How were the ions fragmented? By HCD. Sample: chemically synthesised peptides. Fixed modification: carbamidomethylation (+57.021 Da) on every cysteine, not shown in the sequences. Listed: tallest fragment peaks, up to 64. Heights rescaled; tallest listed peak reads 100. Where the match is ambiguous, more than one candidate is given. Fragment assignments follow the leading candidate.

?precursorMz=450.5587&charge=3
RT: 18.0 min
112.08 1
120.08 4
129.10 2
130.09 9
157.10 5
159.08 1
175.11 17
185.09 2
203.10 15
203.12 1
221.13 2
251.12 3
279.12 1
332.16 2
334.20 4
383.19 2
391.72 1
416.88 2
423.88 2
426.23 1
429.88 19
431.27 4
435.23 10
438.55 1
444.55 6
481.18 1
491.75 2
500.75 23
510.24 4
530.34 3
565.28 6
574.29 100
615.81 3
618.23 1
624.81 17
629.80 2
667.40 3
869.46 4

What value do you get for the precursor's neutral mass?
Using (m/z − 1.00728) × 3, the mass is 1348.654 Da.

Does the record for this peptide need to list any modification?
No, there is none to report.

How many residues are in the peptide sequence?
Peptide length = 12 residues.

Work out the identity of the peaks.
[(574.29, "y10^2+"), (500.75, "y9^2+"), (175.11, "a2"), (624.81, "y11^2+"), (203.10, "b2"), (435.23, "y8^2+"), (130.09, "y1-NH3"), (565.28, "y10-H2O^2+"), (444.55, "prec-H2O^3+"), (431.27, "y4"), (120.08, "imm(F)"), (869.46, "y8"), (334.20, "y6^2+"), (667.40, "y6"), (530.34, "y5"), (251.12, "int(FM-CO)"), (615.81, "y11-H2O^2+"), (332.16, "b3-H2O"), (185.09, "b2-H2O"), (129.10, "y1-H2O"), (383.19, "y10^3+"), (416.88, "y11^3+"), (491.75, "y9-H2O^2+"), (279.12, "int(FM)"), (391.72, "y7^2+"), (426.23, "y8-H2O^2+"), (481.18, "int(FMSD)")]

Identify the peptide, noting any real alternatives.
{"TTFMSDHVARGK": "99%"}